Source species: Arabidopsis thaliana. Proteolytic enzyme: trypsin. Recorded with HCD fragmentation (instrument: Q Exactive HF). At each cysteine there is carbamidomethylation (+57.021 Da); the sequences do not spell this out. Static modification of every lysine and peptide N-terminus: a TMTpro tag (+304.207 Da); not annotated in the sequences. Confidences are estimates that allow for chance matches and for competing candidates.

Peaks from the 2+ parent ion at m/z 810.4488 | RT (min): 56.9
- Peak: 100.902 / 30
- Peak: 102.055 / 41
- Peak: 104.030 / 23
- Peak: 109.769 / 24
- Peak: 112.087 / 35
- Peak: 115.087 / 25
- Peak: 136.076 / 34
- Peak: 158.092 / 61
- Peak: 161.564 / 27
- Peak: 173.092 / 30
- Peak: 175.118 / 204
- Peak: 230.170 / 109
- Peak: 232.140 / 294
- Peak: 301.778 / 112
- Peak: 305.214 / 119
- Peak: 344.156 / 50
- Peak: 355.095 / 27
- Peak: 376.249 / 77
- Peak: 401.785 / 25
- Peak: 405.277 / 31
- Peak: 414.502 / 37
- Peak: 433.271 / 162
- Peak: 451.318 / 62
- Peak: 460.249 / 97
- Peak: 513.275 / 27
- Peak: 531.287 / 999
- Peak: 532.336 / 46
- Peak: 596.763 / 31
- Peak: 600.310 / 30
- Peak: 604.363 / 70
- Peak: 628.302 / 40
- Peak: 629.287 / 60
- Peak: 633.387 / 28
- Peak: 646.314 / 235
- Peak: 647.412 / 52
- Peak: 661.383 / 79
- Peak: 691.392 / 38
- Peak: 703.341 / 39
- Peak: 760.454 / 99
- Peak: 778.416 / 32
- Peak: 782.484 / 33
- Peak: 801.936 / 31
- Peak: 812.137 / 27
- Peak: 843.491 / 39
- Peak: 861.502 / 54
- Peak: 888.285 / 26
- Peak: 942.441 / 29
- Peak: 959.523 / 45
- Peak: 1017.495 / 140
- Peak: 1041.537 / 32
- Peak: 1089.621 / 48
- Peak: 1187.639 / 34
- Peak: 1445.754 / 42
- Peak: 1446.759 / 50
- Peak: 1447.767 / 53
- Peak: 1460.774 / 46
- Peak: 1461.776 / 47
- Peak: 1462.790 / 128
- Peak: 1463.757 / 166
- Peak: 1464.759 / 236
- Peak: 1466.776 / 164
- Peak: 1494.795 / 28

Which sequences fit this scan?
QVEVTIN[+0.9840]GIGER
Probability: 99%

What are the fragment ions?
175.118 is y_1 +R | 531.287 is y_5 | 646.314 is y_6 +N[+0.9840] | 959.523 is y_9 +VTI | 1187.639 is y_11 +VE | 433.271 is b_1 +Q | 532.336 is b_2 +V | 661.383 is b_3 +E | 760.454 is b_4 +V | 861.502 is b_5 +T | 1089.621 is b_7 +IN[+0.9840] | 1445.754 is b_11 | 158.092 is y_1-NH3 | 344.156 is y_3-NH3 | 513.275 is y_5-H2O | 628.302 is y_6-H2O | 629.287 is y_6-NH3 | 843.491 is b_5-H2O | 405.277 is a_1 | 633.387 is a_3 | 801.936 is precursor-NH3²⁺ | 102.055 is immonium E | 112.087 is immonium R-NH3 | 305.214 is whole tag | 1446.759 is b_11 isotope | 1447.767 is b_11 2nd isotope

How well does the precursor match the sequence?
Compared with the calculated m/z (810.4498), the error amounts to -1.3 ppm.

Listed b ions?
b1, b2, b3, b4, b5, b7 and b11.